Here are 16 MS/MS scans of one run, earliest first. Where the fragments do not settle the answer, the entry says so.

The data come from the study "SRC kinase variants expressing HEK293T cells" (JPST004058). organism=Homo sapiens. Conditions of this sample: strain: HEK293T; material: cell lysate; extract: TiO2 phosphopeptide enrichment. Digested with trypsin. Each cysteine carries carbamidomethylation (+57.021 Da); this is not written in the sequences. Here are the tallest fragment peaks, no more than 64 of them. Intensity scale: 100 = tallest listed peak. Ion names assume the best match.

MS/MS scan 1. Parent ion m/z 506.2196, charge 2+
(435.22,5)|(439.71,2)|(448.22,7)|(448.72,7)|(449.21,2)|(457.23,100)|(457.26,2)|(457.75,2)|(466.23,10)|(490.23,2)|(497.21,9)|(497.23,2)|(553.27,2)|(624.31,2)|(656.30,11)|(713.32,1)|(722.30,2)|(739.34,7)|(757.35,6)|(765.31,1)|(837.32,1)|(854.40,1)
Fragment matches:
- y4, 490.23
- b6, 722.30
- b7, 837.32
- y6-98, 656.30
- y7-98, 757.35
- b5-98, 553.27
- b6-98, 624.31
- b7-98, 739.34
- precursor-98(2+), 457.23
- precursor-18(2+), 497.21
First choice: RTPS(+79.97)EADR
Probability: 0.70
Competing matches: RT(+79.97)PSEADR [0.30]
Localization is not certain.
Taxon: Homo sapiens | Neutral mass: 1010.425 Da

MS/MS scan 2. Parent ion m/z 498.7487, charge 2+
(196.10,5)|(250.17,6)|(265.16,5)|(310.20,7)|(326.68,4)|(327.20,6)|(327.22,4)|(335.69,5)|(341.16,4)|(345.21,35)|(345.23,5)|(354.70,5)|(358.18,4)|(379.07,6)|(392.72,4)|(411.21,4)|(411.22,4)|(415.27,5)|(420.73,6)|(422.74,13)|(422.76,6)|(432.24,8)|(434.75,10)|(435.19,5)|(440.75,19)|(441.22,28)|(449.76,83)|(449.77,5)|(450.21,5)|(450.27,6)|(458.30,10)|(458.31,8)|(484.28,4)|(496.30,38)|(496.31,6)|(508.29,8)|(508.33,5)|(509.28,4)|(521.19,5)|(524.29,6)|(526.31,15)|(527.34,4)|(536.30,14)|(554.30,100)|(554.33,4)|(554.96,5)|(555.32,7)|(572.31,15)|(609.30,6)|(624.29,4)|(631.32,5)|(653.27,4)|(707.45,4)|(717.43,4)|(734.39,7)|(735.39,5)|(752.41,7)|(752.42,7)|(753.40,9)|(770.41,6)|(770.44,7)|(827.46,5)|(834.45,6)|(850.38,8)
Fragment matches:
- y3, 345.21
- y4, 458.30
- b3, 358.18
- b7, 850.38
- y3-18, 327.20
- b3-17, 341.16
- b4-98, 441.22
- b4-18, 521.19
- b5-98, 554.30
- b7-98, 752.41
- precursor-98(2+), 449.76
First choice: RNST(+79.97)IPTK
Probability: 0.85
Competing matches: RNS(+79.97)TIPTK [0.10]
Localization is not certain.
Chemical formula: C38H70N13O16P | Theoretical neutral mass: 995.4801 Da | Precursor error: +2.7 ppm | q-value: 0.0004 | Neutral mass: 995.483 Da | Order not fixed by the main ion series: R1-S3, P6-T7

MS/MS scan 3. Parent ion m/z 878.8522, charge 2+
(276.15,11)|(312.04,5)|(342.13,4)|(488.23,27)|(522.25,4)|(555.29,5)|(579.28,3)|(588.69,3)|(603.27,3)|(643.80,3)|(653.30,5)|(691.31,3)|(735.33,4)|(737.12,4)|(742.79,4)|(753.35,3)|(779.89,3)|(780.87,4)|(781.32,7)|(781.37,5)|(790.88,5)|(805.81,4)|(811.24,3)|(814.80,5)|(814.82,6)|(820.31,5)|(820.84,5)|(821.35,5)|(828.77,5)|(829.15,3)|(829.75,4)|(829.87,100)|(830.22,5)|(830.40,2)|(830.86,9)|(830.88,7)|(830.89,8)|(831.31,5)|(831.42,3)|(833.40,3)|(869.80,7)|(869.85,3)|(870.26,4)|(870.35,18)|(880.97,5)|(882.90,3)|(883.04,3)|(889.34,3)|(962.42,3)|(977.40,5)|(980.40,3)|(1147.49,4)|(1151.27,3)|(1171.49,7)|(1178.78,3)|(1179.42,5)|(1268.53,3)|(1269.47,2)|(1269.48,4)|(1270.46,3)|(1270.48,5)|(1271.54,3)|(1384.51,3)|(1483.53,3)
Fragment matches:
- y2, 276.15
- y4, 488.23
- y5, 603.27
- b4, 579.28
- b6, 753.35
- b10, 1269.47
- b13(2+), 805.81
- y12-18, 1483.53
- b6-18, 735.33
- b10-98, 1171.49
- b11-98, 1268.53
- precursor-98(2+), 829.87
- precursor-18(2+), 869.85
- precursor-17(2+), 870.35
First choice: RVS(+79.97)RSSFSS(+79.97)DPDEK
Probability: 0.25
Competing matches: RVS(+79.97)RSS(+79.97)FSSDPDEK [0.15]; RVS(+79.97)RSSFS(+79.97)SDPDEK [0.15]; RVS(+79.97)RS(+79.97)SFSSDPDEK [0.15]
Localization is not certain.
Neutral mass: 1755.690 Da

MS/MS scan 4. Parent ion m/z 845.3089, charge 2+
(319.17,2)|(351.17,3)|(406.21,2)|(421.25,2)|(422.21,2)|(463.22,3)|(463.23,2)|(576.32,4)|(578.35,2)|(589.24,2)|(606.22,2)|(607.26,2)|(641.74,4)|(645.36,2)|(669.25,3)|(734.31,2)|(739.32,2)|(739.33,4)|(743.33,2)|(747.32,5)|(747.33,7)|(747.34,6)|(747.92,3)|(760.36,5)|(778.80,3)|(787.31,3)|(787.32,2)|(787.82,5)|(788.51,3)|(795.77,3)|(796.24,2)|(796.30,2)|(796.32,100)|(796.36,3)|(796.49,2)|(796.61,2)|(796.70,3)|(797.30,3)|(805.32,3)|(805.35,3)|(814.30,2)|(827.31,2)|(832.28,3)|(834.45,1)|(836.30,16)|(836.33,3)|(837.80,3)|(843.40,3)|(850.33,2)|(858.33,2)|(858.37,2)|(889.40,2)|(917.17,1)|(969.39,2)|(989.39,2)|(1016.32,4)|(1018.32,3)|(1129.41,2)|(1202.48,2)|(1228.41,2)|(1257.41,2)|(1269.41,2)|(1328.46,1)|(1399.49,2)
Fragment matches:
- y3, 319.17
- y4, 406.21
- y5, 463.23
- y6, 576.32
- y8, 858.33
- y11, 1269.41
- b6, 832.28
- y8-98, 760.36
- y9-98, 889.40
- b6-98, 734.31
- b8-98, 1016.32
- b9-98, 1129.41
- precursor-98(2+), 796.32
- precursor-18(2+), 836.30
First choice: KYES(+79.97)DEDS(+79.97)LGSSGR
Probability: 0.95
Chemical formula: C61H98N18O34P2 | Theoretical neutral mass: 1688.5968 Da | Precursor error: +3.8 ppm | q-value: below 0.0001 | Taxon: Homo sapiens | Neutral mass: 1688.603 Da | Order not fixed by the main ion series: K1-E3, S4-E6, D7-S8, S12-R14

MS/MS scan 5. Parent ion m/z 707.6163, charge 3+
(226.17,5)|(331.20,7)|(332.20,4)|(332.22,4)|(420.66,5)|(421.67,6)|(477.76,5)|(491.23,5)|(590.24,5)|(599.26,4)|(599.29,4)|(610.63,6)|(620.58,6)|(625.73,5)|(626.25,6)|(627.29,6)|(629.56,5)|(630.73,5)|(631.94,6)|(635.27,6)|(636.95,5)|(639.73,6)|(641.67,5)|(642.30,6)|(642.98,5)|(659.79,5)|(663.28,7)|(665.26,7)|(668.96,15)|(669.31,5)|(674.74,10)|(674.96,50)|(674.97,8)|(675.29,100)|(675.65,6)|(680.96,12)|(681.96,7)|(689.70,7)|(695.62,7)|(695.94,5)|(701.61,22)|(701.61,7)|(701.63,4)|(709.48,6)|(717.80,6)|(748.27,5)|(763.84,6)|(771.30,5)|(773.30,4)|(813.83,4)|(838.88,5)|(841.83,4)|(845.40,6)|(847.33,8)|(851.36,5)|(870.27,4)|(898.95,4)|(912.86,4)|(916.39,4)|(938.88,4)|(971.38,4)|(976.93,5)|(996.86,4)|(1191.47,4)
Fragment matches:
- y3, 331.20
- y8(2+), 491.23
- b12(2+), 674.74
- b13(2+), 748.27
- y9-98(2+), 477.76
- y12-18(2+), 675.29
- b7-98, 771.30
- b8-98(2+), 421.67
- b9-98, 971.38
- b11-98(2+), 590.24
- b17-98(2+), 938.88
- precursor-98(3+), 674.96
- precursor-18(3+), 701.61
First choice: EREDS(+79.97)GDAEAHAFKS(+79.97)PSK
Probability: 0.95
Chemical formula: C81H127N25O38P2 | Theoretical neutral mass: 2119.8249 Da | Precursor error: +1.0 ppm | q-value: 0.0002 | Taxon: Homo sapiens | Neutral mass: 2119.827 Da | Order not fixed by the main ion series: E1-A10, H11-A12, K14-S15, P16-K18

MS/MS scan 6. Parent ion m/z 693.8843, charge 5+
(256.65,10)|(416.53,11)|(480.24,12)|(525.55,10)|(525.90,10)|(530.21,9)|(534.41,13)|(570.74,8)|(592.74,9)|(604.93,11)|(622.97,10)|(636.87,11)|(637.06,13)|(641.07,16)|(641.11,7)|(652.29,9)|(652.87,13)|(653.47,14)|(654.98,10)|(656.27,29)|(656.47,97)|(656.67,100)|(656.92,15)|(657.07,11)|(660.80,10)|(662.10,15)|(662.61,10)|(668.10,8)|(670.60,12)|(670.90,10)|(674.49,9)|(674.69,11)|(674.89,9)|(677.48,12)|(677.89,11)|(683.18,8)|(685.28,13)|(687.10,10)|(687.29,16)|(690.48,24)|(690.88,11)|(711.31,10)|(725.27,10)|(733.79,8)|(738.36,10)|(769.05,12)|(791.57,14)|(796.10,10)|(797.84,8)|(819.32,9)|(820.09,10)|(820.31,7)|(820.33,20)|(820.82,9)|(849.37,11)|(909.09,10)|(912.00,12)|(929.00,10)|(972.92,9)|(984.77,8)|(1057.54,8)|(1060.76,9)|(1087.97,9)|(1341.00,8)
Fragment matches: none
First choice: no reliable match
Neutral mass: 3464.385 Da

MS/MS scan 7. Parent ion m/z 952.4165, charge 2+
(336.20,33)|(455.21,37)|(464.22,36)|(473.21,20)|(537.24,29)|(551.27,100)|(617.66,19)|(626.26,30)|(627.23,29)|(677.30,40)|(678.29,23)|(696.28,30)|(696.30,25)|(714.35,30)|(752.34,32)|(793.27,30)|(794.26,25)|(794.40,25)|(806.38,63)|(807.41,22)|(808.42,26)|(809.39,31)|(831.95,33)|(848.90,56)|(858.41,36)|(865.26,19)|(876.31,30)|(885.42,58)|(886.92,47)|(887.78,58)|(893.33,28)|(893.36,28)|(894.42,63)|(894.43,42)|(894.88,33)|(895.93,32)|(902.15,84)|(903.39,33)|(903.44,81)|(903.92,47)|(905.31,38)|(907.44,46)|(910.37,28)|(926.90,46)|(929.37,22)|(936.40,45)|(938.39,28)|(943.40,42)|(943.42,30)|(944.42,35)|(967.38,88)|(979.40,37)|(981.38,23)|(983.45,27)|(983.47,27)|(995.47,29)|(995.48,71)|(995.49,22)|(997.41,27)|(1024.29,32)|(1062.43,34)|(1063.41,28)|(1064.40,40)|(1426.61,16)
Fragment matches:
- y5, 551.27
- y8, 806.38
- y9, 907.44
- b8, 910.37
- b9, 997.41
- b7-18, 793.27
- b7-17, 794.26
- b8-17, 893.33
- b9-18, 979.40
- precursor-98(2+), 903.44
- precursor-18(2+), 943.42
First choice: QNQTTS(+79.97)AVSTPASSETSK
Probability: 0.25
Competing matches: QNQT(+79.97)TSAVSTPASSETSK [0.15]; QNQTT(+79.97)SAVSTPASSETSK [0.15]
Localization is not certain.
Neutral mass: 1902.818 Da

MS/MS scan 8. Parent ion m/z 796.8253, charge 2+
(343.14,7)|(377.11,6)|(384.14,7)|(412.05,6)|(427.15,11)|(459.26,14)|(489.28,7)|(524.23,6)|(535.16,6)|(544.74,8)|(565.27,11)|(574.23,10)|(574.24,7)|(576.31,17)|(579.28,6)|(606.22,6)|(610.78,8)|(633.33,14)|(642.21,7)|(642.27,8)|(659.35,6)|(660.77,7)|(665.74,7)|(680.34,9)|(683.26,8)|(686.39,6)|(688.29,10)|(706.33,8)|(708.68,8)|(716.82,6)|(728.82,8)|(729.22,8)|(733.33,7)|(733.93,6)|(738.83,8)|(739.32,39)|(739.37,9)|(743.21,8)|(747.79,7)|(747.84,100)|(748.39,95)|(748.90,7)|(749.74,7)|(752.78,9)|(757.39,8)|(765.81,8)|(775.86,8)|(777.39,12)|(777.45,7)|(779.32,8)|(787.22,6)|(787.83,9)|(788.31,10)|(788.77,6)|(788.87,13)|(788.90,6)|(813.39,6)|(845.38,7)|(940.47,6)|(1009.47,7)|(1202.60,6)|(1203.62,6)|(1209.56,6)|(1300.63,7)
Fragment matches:
- y5, 489.28
- y6, 576.31
- y7, 633.33
- y9, 777.39
- b3-18, 343.14
- b6-18, 574.23
- precursor-98(2+), 747.84
- precursor-18(2+), 787.83
- precursor-17(2+), 788.31
First choice: WSSSGSGS(+79.97)GSGSGSLGR
Probability: 0.40
Competing matches: WSSSGS(+79.97)GSGSGSGSLGR [0.30]; WSS(+79.97)SGSGSGSGSGSLGR [0.05]; WSSS(+79.97)GSGSGSGSGSLGR [0.05]
Localization is not certain.
Taxon: Homo sapiens | Neutral mass: 1591.636 Da

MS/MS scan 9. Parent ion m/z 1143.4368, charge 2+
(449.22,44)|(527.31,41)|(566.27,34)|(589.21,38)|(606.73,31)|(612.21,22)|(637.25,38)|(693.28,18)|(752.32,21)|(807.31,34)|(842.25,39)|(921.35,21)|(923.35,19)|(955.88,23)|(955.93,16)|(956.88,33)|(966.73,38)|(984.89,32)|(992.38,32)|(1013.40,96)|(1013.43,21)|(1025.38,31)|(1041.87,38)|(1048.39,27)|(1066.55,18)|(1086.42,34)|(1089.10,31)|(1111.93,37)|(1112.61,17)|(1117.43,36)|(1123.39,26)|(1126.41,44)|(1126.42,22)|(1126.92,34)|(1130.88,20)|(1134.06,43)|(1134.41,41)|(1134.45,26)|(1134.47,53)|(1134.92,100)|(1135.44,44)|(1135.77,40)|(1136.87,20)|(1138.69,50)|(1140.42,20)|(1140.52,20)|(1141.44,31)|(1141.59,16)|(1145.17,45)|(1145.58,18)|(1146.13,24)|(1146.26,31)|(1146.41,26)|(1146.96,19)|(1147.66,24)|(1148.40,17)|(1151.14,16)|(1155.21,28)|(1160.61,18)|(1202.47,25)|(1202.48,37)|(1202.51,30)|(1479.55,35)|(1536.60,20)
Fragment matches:
- y5, 589.21
- y12, 1048.39
- y14, 1202.47
- y16, 1479.55
- y17, 1536.60
- y21(2+), 955.88
- y24(2+), 1086.42
- b7, 693.28
- b9, 807.31
- b10, 921.35
- b12, 1141.44
- precursor-18(2+), 1134.45
- precursor-17(2+), 1134.92
First choice: NM(+15.99)GGPYGGGNYGPGGSGGSGGY(+79.97)GGR
Probability: 0.40
Competing matches: NM(+15.99)GGPYGGGNYGPGGSGGS(+79.97)GGYGGR [0.35]; NM(+15.99)GGPYGGGNYGPGGS(+79.97)GGSGGYGGR [0.15]
Localization is not certain.
Taxon: Homo sapiens | Neutral mass: 2284.859 Da

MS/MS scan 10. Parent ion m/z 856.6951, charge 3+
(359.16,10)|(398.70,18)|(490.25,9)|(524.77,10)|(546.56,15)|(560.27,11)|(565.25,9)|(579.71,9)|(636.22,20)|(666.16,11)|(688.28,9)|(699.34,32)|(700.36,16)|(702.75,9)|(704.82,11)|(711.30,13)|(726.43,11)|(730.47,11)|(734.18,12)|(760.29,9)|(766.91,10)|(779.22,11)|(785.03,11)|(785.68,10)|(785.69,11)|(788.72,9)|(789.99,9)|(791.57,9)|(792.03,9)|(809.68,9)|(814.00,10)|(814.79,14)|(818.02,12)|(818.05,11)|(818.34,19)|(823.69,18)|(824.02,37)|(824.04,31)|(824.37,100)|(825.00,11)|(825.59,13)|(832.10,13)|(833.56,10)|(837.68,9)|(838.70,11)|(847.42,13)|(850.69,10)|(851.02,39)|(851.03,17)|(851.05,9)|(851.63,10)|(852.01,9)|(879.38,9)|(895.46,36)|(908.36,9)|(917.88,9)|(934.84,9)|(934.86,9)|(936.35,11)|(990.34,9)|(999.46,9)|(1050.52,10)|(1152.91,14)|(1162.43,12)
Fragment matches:
- y4, 490.25
- y7, 847.42
- y21(3+), 814.00
- b13(2+), 760.29
- b16(2+), 917.88
- b13-98(2+), 711.30
- precursor-98(3+), 824.04
- precursor-18(3+), 850.69
- precursor-17(3+), 851.02
First choice: KPDGVKESTES(+79.97)S(+79.97)NTTIEDEDVK
Probability: 0.15
Competing matches: KPDGVKES(+79.97)TES(+79.97)SNTTIEDEDVK [0.15]; KPDGVKEST(+79.97)ES(+79.97)SNTTIEDEDVK [0.10]; KPDGVKES(+79.97)TESS(+79.97)NTTIEDEDVK [0.05]
Localization is not certain.
Neutral mass: 2567.063 Da

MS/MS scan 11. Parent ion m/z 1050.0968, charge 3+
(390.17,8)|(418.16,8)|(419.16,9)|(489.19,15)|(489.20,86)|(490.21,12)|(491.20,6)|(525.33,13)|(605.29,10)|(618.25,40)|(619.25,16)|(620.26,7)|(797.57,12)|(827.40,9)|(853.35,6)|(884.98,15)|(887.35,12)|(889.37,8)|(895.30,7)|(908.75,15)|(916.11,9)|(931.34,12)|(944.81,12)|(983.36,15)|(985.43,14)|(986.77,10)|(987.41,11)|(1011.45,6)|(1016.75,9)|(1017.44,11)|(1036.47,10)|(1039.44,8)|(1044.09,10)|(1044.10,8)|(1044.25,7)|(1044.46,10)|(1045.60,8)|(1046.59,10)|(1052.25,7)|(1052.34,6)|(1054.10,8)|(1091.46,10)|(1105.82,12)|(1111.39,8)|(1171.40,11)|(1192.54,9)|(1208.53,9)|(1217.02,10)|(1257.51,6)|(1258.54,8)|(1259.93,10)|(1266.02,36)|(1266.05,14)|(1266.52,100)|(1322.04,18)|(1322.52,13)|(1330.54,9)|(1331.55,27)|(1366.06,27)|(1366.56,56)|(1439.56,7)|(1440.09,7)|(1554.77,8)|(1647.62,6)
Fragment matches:
- y4, 525.33
- y21(2+), 1266.02
- y22(2+), 1330.54
- y23(2+), 1366.06
- b3, 418.16
- b4, 489.20
- b5, 618.25
- b8, 889.37
- y8-18, 1011.45
- y21-98(2+), 1217.02
- y21-17(2+), 1257.51
- y22-17(2+), 1322.04
- a3, 390.17
- precursor-98(3+), 1017.44
- precursor-18(3+), 1044.09
- y21(2+) M+1, 1266.52
- y23(2+) M+1, 1366.56
First choice: (+42.01)-M(+15.99)EVAEPSSPTEEEEEEEEHS(+79.97)AEPRPR
Probability: 0.40
Competing matches: (+42.01)-M(+15.99)EVAEPSSPT(+79.97)EEEEEEEEHSAEPRPR [0.10]; (+42.01)-M(+15.99)EVAEPSS(+79.97)PTEEEEEEEEHSAEPRPR [0.10]
Localization is not certain.
Neutral mass: 3147.269 Da

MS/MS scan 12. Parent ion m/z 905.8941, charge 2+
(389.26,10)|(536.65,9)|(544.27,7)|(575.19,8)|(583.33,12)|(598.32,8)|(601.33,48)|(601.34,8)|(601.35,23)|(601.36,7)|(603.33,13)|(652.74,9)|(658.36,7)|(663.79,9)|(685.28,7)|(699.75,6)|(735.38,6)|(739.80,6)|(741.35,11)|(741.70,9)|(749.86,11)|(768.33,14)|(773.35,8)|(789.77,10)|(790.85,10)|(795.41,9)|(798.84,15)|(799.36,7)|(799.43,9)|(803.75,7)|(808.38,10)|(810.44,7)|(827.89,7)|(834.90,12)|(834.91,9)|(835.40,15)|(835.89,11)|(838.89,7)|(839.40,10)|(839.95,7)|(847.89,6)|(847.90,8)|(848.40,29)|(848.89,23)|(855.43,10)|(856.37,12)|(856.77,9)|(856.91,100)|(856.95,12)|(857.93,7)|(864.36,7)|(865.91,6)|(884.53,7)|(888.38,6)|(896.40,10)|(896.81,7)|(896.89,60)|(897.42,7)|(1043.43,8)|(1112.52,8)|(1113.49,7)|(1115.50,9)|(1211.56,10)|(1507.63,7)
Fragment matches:
- y3, 389.26
- y5, 601.33
- y6, 768.33
- y10(2+), 685.28
- y12(2+), 798.84
- y13(2+), 856.37
- y5-18, 583.33
- y12-98(2+), 749.86
- precursor-98(2+), 856.91
- precursor-18(2+), 896.89
First choice: VDNLTY(+79.97)RTS(+79.97)PDTLR
Probability: 0.50
Competing matches: VDNLTYRT(+79.97)S(+79.97)PDTLR [0.20]; VDNLT(+79.97)YRTS(+79.97)PDTLR [0.15]
Localization is not certain.
Taxon: Homo sapiens | Neutral mass: 1809.774 Da

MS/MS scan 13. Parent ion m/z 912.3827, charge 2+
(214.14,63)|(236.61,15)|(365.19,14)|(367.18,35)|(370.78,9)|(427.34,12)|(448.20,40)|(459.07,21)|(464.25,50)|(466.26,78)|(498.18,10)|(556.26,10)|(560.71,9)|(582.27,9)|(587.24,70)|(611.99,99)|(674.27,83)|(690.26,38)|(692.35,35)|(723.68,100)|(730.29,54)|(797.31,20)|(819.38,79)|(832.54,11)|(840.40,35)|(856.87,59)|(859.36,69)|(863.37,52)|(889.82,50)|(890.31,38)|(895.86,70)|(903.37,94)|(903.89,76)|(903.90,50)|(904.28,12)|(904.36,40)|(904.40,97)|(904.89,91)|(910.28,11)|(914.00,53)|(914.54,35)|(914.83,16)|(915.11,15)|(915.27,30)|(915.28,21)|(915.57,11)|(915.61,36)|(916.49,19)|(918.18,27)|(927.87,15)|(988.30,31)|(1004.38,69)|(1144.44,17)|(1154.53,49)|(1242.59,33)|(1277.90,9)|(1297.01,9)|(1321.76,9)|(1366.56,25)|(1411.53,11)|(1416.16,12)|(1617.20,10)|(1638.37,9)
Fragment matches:
- y3, 365.19
- y4, 464.25
- y11, 1366.56
- b5, 587.24
- b6, 674.27
- b9, 1144.44
- b12(2+), 730.29
- y13-17(2+), 797.31
- precursor-18(2+), 903.37
First choice: GREDESY(+79.97)NISEVMSK
Probability: 0.85
Chemical formula: C71H115N20O32PS | Theoretical neutral mass: 1822.7445 Da | Precursor error: +3.5 ppm | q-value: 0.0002 | Taxon: Homo sapiens | Neutral mass: 1822.751 Da | Order not fixed by the main ion series: G1-D4, Y7-I9, S10-E11, M13-K15

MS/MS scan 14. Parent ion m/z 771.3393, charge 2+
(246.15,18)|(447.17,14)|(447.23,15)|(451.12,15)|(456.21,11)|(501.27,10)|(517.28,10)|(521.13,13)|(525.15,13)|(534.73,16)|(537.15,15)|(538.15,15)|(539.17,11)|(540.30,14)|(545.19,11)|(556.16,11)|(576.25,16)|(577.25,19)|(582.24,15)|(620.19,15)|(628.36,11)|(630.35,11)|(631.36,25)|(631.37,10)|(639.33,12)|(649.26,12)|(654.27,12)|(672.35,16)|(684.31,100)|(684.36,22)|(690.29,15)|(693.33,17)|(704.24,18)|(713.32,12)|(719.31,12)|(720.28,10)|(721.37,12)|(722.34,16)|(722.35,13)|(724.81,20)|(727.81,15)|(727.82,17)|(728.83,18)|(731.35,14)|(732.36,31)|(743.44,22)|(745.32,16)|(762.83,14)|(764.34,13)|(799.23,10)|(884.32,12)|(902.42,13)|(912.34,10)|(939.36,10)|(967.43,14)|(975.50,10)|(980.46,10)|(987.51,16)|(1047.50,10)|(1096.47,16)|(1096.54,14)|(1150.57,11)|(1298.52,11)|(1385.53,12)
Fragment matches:
- y2, 246.15
- y5, 517.28
- y6, 630.35
- y7, 743.44
- y9, 987.51
- y11(2+), 684.31
- y12(2+), 727.82
- b6, 799.23
- y12-17(2+), 719.31
- b4-18, 537.15
- precursor-98(2+), 722.35
- precursor-17(2+), 762.83
First choice: SSHY(+79.97)DELLAAEAR
Probability: 0.70
Competing matches: SS(+79.97)HYDELLAAEAR [0.15]; S(+79.97)SHYDELLAAEAR [0.10]
Localization is not certain.
Taxon: Homo sapiens | Neutral mass: 1540.664 Da

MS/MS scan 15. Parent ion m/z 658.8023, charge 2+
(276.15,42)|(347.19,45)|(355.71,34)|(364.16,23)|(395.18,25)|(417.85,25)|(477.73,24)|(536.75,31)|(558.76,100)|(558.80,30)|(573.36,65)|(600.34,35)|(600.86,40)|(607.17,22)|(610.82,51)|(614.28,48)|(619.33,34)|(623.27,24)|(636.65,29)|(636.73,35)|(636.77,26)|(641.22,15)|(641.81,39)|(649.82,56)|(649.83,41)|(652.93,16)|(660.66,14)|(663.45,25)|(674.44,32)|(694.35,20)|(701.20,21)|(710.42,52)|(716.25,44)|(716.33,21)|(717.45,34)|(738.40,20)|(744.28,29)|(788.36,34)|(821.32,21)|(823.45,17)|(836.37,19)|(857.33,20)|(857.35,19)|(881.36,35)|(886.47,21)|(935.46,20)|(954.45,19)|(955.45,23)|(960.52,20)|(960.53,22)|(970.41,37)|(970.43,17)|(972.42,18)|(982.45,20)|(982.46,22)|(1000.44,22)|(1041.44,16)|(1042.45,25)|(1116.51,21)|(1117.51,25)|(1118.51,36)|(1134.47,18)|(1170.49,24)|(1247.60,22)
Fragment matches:
- y2, 276.15
- y3, 347.19
- y5, 573.36
- y6, 710.42
- y6(2+), 355.71
- y8, 1116.51
- y8(2+), 558.76
- y9(2+), 623.27
- b4, 607.17
- b6, 857.33
- b7, 970.41
- b8, 1041.44
- b9, 1170.49
- y9-18(2+), 614.28
- y8 M+1, 1117.51
First choice: AEYY(+79.97)HLLAEK
Probability: 0.85
Competing matches: AEY(+79.97)YHLLAEK [0.15]
Localization is not certain.
Chemical formula: C58H86N13O20P | Theoretical neutral mass: 1315.5850 Da | Precursor error: +3.9 ppm | Taxon: Homo sapiens | Neutral mass: 1315.590 Da | Order not fixed by the main ion series: Y3-Y4

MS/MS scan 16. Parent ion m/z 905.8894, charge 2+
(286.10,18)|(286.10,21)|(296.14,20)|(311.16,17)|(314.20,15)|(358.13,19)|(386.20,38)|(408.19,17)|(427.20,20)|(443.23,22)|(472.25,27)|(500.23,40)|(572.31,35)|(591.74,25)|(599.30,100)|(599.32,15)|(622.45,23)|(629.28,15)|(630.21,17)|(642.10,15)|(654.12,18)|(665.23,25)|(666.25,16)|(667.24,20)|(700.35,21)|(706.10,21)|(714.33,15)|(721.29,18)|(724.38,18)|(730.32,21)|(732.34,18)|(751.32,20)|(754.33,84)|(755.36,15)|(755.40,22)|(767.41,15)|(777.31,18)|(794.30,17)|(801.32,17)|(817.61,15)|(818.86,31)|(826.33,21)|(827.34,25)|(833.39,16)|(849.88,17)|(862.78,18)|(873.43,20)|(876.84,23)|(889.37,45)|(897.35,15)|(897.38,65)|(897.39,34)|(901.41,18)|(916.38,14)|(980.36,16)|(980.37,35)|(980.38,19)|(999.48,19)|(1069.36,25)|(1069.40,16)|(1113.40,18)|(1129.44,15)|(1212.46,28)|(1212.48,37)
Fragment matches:
- y4, 665.23
- y7, 980.38
- y9, 1212.46
- y12(2+), 754.33
- y13(2+), 818.86
- b5, 500.23
- b6, 599.30
- b7, 700.35
- y7-64, 916.38
- b3-18, 286.10
- b10-18, 999.48
- precursor-17(2+), 897.38
First choice: SSEPVVTMSVEY(+79.97)QM(+15.99)K
Probability: 0.99
Chemical formula: C73H120N17O30PS2 | Theoretical neutral mass: 1809.7566 Da | Precursor error: +4.2 ppm | Taxon: Homo sapiens | Neutral mass: 1809.764 Da | Order not fixed by the main ion series: P4-V5, S9-E11, Y12-K15